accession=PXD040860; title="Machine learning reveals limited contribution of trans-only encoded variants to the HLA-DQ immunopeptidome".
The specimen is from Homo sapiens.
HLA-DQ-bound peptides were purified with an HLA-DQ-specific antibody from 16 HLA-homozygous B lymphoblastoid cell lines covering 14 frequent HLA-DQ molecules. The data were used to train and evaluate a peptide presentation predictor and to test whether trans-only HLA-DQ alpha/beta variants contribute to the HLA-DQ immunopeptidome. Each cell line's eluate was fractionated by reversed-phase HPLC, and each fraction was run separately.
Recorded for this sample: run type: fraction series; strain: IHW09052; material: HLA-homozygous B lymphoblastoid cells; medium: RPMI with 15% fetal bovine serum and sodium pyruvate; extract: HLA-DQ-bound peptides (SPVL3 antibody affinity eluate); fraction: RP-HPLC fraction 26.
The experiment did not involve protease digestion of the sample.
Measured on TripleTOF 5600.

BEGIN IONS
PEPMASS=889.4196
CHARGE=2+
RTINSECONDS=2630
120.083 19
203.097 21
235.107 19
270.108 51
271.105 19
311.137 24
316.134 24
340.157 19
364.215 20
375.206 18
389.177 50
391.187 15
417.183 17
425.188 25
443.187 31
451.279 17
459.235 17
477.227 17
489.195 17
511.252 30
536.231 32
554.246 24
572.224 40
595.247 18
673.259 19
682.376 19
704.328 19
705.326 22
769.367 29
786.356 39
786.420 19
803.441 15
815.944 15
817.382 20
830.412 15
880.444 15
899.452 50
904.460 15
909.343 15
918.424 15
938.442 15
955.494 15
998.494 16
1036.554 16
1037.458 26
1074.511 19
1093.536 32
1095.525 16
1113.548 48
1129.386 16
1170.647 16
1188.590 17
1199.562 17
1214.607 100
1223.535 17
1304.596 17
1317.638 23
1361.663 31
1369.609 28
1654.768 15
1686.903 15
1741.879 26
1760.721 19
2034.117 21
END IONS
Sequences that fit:
1) GPDFFTDVITIETADH 99%
Chemical formula: C80H116N18O28
Monoisotopic mass: 1776.8206 Da
Precursor error: +2.2 ppm
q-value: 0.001
Protein match: Major vault protein (MVP, Q14764)
Protein positions: 519-534
Observed mass: 1776.825 Da
Peak annotations: y11 at 1214.607, b3 at 270.108, y8 at 899.452, a4 at 389.177, y10 at 1113.548, y5 at 572.224, y7 at 786.356, b10 at 1093.536, y12 at 1361.663, y4 at 443.187, y4-H2O at 425.188, b12-H2O at 1317.638, imm F at 120.083, y2 at 271.105, b4 at 417.183, b11-H2O at 1188.590, y10-H2O at 1095.525, y9 at 998.494, precursor-H2O^2 at 880.444